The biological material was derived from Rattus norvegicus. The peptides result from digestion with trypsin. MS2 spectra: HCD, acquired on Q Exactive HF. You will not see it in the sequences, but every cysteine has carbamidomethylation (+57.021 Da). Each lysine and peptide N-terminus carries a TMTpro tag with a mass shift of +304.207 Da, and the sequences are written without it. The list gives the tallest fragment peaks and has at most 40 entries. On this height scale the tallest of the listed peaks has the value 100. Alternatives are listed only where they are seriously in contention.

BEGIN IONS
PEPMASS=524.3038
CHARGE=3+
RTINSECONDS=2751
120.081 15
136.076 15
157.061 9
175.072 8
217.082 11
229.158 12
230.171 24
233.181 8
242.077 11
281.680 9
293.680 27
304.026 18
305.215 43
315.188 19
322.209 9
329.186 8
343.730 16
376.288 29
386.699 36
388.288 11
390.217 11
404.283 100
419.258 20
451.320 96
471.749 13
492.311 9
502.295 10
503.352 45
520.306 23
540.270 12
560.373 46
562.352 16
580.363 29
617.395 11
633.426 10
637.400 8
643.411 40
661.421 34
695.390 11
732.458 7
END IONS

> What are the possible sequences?
VVGTAGSDEK (prob. 99%)

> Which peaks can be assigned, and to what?
y1	451.320
y2	580.363
y3	695.390
b1	404.283
b2	503.352
b3	560.373
b4	661.421
b5	732.458
y2-H2O	562.352
y2-H2O++	281.680
b4-H2O	643.411
a1	376.288
a4	633.426
cleaved tag	305.215

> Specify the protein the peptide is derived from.
Prostaglandin reductase 1 (Ptgr1, P97584), residues 169 to 178; number of other genes with the same peptide: 1.

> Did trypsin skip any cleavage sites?
There are none.

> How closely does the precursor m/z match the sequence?
The m/z calculates to 524.3026, so the error is +2.3 ppm.

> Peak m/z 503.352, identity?
Identity of m/z 503.352: b2 - the first 2 residues (VV), charge 1+.